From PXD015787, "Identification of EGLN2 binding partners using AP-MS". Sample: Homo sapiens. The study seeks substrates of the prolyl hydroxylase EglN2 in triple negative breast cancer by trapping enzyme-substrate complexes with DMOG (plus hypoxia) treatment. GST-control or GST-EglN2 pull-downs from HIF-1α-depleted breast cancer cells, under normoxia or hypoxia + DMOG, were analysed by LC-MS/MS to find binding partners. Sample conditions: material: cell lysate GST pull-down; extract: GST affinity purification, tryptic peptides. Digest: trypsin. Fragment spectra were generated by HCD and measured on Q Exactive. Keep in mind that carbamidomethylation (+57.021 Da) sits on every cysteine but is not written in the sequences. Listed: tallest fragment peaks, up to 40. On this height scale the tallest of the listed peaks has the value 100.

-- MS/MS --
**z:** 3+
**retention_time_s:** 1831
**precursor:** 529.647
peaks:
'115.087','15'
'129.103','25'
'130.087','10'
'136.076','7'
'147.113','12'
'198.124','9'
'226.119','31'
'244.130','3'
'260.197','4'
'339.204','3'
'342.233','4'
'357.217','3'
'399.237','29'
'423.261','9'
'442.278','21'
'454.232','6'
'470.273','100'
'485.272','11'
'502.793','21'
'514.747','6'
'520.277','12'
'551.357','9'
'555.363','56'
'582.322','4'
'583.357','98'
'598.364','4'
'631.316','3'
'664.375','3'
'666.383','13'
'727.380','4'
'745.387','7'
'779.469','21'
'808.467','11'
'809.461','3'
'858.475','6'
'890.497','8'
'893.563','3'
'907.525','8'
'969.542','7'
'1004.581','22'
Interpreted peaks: 147.113: y1 +K, 260.197: y2 +L, 423.261: y3 +Y, 551.357: y4 +K, 666.383: y5 +D, 779.469: y6 +I, 907.525: y7 +Q, 1004.581: y8 +P, 502.793: y8^2+, 399.237: b3 +RIE, 470.273: b4 +A, 583.357: b5 +I, 808.467: b7 +PQ, 664.375: b11^2+, 129.103: y1-18, 130.087: y1-17, 890.497: y7-17, 442.278: a4, 555.363: a5, 198.124: int. PQ-28, 226.119: int. PQ, 244.130: int. DK, 339.204: int. IPQ, 454.232: int. PQID, 485.272: int. QIDK, 520.277: int. IDKY, 582.322: int. PQIDK, 745.387: int. PQIDKY, 136.076: immonium Y
Interpretation: RIEAIPQIDKYLK (99%)
Modified residues: none; Theoretical neutral mass: 1585.9192 Da; Protein match: Glutathione S-transferase class-mu 26 kDa isozyme (P08515); Residues: 182-194; Order not fixed by the main ion series: R1-E3